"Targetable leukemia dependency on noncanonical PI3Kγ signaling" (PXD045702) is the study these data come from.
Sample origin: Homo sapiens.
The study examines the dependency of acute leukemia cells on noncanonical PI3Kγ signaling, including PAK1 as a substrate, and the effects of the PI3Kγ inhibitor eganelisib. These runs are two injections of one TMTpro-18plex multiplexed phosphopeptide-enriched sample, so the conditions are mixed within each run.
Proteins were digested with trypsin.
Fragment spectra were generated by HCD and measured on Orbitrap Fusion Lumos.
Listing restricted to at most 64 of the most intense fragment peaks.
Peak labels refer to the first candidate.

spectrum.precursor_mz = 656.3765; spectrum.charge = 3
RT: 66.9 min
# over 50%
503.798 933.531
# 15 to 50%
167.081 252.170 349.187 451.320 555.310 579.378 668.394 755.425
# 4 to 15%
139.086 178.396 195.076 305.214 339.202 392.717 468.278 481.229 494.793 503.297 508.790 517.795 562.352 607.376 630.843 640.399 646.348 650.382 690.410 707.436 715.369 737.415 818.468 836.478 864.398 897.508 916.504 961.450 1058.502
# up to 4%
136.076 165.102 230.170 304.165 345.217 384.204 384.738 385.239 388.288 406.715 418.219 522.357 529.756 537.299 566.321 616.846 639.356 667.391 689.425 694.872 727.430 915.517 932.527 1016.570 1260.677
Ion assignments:
451.32 → y1 +K[+304.2071]
579.38 → y2 +Q
707.44 → y3 +Q
836.48 → y4 +E
933.53 → y5 +P
468.28 → b1 +[+304.2071]-Y
555.31 → b2 +S
668.39 → b3 +I
755.43 → b4 +S
1260.68 → b9
562.35 → y2-NH3
689.43 → y3-H2O
690.41 → y3-NH3
818.47 → y4-H2O
915.52 → y5-H2O
916.50 → y5-NH3
537.30 → b2-H2O
737.42 → b4-H2O
1016.57 → b7-H2O
640.40 → a3
727.43 → a4
139.09 → int S[-18.0106]P-CO
167.08 → int S[-18.0106]P
136.08 → imm Y
305.21 → intact tag
Peptide call: [+304.2071]-YSISLS[-18.0106]PPEQQK[+304.2071], 0.85
Chemical formula: C77[13C]14H145N17[15N]4O26
Monoisotopic mass: 1966.1021 Da
Protein match: Arf-GAP with coiled-coil, ANK repeat and PH domain-containing protein 2 (ACAP2, Q15057)
Protein positions: 516-527
Precursor neutral mass: 1966.108 Da
Order not fixed by the main ion series: L5-P7